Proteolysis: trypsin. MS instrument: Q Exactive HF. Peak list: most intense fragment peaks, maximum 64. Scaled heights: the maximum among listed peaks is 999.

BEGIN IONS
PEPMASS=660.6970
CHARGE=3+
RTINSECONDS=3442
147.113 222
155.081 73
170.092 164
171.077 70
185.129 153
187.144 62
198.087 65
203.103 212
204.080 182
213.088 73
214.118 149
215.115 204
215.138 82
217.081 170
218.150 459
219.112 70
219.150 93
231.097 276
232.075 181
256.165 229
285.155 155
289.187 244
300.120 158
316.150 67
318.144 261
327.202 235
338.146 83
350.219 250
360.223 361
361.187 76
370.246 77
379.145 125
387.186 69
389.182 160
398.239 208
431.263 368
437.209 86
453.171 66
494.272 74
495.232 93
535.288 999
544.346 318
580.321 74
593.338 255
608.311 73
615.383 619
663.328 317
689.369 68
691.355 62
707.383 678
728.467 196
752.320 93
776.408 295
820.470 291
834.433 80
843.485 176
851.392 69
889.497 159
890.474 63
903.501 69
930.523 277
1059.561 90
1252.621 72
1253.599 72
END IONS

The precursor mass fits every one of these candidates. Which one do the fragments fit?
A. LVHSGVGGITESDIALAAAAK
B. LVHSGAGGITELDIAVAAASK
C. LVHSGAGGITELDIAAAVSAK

Result: A, LVHSGVGGITESDIALAAAAK. The matched b and y ions number 17 for A, 3 for B and 4 for C.

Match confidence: confident, 99%
Matched peaks:
147.113  y1
185.129  internal IA
187.144  internal IT-CO
203.103  internal TE-CO
213.088  internal TE-H2O
214.118  internal GVG
215.138  internal IT
217.081  internal ES
218.150  y2
231.097  internal TE
256.165  internal ALA
285.155  internal AAAA
289.187  y3
316.150  internal SDI
327.202  internal VGGI
350.219  b3
360.223  y4
387.186  internal SDIA
431.263  y5
494.272  b5
544.346  y6
593.338  b6
615.383  y7
689.369  b8-H2O
707.383  b8
728.467  y8
820.470  b9
843.485  y9
903.501  b10-H2O
930.523  y10
1059.561  y11
1252.621  b13